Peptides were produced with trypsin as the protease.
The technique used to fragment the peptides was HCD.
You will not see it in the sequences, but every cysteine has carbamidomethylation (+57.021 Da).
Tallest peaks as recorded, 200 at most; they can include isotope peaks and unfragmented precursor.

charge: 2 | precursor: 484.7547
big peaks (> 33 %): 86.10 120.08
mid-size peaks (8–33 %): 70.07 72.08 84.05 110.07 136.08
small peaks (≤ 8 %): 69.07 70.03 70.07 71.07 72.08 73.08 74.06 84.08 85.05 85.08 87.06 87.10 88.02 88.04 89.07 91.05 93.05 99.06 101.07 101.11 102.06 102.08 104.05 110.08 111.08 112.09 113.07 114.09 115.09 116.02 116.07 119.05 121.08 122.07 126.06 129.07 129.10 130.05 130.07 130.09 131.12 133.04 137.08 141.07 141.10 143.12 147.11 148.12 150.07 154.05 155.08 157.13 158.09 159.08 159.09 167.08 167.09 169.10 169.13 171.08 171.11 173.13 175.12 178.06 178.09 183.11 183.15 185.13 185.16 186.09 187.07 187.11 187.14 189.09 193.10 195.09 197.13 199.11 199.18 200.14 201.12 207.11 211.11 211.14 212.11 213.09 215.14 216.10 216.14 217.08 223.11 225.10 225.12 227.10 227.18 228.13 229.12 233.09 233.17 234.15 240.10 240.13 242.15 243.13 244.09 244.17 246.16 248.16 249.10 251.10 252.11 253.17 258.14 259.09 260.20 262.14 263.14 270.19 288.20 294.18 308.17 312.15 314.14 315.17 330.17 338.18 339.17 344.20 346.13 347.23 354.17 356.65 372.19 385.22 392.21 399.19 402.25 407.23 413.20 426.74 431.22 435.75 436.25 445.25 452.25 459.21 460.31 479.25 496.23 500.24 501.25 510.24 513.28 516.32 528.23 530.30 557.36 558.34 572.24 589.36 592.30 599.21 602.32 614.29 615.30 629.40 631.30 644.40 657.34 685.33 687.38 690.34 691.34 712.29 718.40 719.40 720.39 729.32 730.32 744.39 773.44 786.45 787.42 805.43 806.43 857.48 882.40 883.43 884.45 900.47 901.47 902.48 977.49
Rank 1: YSEELSLK
How sure: probable
Chemical formula: C43H69N9O16; Calculated monoisotopic mass: 967.4862 Da; Explained intensity: 39%; Backbone bonds with an ion: 7 of 7; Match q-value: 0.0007; Precursor neutral mass: 967.495 Da; Order not shown by the fragments: none
Fragment assignments: 86.10 Imm-L/I, 136.08 Imm-Y, 84.05 Imm-E-H2O, 147.11 y(1)+, 84.08 Imm-K-NH3, 129.10 y(1)-H2O+, 102.06 Imm-E, 223.11 a(2)+, 130.09 y(1)-NH3+, 805.43 y(7)+, 87.10 Imm-L/I 13C, 347.23 y(3)+, 137.08 Imm-Y 13C, 718.40 y(6)+, 806.43 y(7)+ 13C, 460.31 y(4)+, 260.20 y(2)+, 233.09 b(2)-H2O+, 251.10 b(2)+, 346.13 int(SEE), 589.36 y(5)+, 719.40 y(6)+ 13C, 330.17 int(ELS), 148.12 y(1)+ 13C, 312.15 int(ELS-H2O), 101.11 Imm-K, 85.08 Imm-K-NH3 13C, 787.42 y(7)-H2O+, 459.21 int(SEEL), 252.11 b(2)+ 13C, 85.05 Imm-E-H2O 13C
Likely interfering peptide: VPESPLLSK (2+), giving 197.13 b(2)+, 234.15 y(2)+, 413.20 b(4)+, 557.36 y(5)+, 644.40 y(6)+, 773.44 y(7)+